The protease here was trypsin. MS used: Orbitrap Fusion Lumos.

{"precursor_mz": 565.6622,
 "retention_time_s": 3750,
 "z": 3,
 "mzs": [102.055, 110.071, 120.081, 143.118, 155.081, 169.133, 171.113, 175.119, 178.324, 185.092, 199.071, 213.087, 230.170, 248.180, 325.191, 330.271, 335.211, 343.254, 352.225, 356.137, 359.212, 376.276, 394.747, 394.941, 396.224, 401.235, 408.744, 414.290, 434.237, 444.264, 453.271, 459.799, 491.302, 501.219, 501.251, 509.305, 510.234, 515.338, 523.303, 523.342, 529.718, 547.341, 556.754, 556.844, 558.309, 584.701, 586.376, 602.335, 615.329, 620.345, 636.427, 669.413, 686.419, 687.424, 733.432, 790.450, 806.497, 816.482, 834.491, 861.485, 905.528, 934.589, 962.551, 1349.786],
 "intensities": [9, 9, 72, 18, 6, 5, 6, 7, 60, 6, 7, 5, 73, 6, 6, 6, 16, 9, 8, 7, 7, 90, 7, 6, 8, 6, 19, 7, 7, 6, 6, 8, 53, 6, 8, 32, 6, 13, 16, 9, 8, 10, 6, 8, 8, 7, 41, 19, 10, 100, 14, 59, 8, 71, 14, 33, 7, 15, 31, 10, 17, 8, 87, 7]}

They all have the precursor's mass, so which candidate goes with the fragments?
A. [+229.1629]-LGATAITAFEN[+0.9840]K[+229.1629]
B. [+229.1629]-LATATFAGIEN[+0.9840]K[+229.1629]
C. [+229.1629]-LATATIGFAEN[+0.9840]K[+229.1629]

Answer: B
The number of matched b and y ions is 4 for A, 14 for B and 8 for C.

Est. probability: 99%
Ion assignments: 102.06 (Imm-E) | 120.08 (Imm-F) | 143.12 (GI-CO internal) | 171.11 (GI internal) | 230.17 (whole tag) | 343.25 (b(1)) | 376.28 (y(1)) | 414.29 (b(2)) | 491.30 (y(2)) | 515.34 (b(3)) | 586.38 (b(4)) | 602.34 (y(3)-H2O) | 620.35 (y(3)) | 669.41 (b(5)-H2O) | 687.42 (b(5)) | 733.43 (y(4)) | 790.45 (y(5)) | 806.50 (a(6)) | 816.48 (b(6)-H2O) | 834.49 (b(6)) | 861.49 (y(6)) | 905.53 (b(7)) | 962.55 (b(8))